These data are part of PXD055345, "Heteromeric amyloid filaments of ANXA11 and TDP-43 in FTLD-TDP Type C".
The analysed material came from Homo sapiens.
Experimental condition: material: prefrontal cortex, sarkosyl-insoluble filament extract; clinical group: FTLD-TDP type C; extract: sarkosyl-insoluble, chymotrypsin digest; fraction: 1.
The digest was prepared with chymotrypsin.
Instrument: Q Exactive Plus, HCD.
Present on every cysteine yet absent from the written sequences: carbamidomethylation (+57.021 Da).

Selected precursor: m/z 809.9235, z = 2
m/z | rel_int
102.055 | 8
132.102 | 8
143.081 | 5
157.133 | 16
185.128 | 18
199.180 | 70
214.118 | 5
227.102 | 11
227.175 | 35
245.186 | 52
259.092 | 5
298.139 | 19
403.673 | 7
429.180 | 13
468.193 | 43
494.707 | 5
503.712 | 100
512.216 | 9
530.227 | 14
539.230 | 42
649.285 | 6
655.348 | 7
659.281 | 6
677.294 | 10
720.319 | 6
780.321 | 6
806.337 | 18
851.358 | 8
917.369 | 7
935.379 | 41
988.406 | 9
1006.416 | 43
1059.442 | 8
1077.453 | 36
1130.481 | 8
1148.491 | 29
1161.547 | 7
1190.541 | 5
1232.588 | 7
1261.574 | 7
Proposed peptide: LIPEAMTFEEAAALL, probability 90%
Modifications: none
Chemical formula: C74H119N15O23S
Mass error: +0.0 ppm
Intensity explained: 34%
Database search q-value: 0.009
Residues whose order the peaks leave open: P3-M6, T7-E10
Assignments: 132.10 is y1+, 245.19 is y2+, 227.18 is b2+, 655.35 is b6+, 1161.55 is b10+, 1232.59 is b11+, 199.18 is a2+, 214.12 is int AAA, 298.14 is int PEA, 429.18 is int PEAM, 530.23 is int PEAMT, 677.29 is int PEAMTF, 102.06 is immonium E